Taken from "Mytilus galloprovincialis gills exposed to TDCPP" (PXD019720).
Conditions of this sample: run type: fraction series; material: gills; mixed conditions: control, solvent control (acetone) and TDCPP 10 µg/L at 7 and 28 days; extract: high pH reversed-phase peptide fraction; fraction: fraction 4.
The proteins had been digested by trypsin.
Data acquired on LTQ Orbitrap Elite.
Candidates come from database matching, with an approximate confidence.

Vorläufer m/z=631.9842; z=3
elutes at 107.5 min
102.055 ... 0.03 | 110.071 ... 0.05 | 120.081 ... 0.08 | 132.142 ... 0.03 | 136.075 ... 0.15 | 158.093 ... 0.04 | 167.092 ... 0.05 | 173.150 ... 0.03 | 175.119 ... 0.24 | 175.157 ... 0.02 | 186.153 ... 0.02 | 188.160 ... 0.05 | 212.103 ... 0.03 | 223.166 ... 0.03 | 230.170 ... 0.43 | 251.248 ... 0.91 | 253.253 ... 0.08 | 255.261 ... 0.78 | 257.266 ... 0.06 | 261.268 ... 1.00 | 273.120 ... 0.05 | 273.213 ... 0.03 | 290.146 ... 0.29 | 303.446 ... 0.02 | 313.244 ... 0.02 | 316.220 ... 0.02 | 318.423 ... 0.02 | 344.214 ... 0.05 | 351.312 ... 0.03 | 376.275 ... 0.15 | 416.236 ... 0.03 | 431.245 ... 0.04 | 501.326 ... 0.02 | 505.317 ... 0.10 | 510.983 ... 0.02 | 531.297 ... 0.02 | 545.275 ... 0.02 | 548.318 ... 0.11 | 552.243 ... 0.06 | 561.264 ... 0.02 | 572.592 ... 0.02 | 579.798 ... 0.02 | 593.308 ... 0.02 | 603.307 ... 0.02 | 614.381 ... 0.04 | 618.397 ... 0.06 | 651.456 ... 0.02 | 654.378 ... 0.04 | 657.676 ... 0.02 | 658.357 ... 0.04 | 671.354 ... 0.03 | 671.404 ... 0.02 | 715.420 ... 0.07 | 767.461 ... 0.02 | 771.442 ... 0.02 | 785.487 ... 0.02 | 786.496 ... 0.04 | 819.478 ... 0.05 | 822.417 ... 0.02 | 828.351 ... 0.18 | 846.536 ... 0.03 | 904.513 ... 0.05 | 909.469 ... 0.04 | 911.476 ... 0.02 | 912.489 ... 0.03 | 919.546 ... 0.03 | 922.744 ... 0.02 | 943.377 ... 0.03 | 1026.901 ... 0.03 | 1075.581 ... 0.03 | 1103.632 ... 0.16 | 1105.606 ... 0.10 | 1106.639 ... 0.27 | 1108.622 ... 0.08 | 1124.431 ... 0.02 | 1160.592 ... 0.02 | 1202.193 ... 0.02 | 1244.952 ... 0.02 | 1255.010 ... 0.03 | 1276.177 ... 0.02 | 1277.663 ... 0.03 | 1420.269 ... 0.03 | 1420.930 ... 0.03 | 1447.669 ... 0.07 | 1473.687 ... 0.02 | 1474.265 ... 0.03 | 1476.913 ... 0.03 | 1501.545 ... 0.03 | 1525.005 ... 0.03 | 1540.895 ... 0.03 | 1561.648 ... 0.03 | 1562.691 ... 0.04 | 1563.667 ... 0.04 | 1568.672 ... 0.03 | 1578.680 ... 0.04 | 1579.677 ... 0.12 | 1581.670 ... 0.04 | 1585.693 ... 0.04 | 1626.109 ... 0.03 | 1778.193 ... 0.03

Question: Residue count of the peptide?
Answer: Its length is 11 residues.

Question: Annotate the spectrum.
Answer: {"102.055": "immonium E", "120.081": "immonium F", "136.075": "immonium Y", "158.093": "y1-NH3", "175.119": "y1", "230.170": "tag ion", "273.120": "y2-NH3", "290.146": "y2", "316.220": "a1", "344.214": "b1", "431.245": "b2", "552.243": "y4", "828.351": "y6", "943.377": "y7"}

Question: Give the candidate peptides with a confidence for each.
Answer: {"[TMT6plex]-NSYK[TMT6plex]DFEFDDR": "99%"}

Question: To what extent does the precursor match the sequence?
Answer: The theoretical value, m/z 631.9843, yields a relative error of -0.1 ppm.

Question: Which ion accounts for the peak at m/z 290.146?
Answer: For m/z 290.146, the assignment is y2: the last 2 residues (DR), charge 1+.

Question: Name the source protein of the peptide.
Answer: F-box protein 36 (MGAL_10B004627, A0A8B6GJP2), residues 63 to 73 (not unique: other genes encoding it, 1).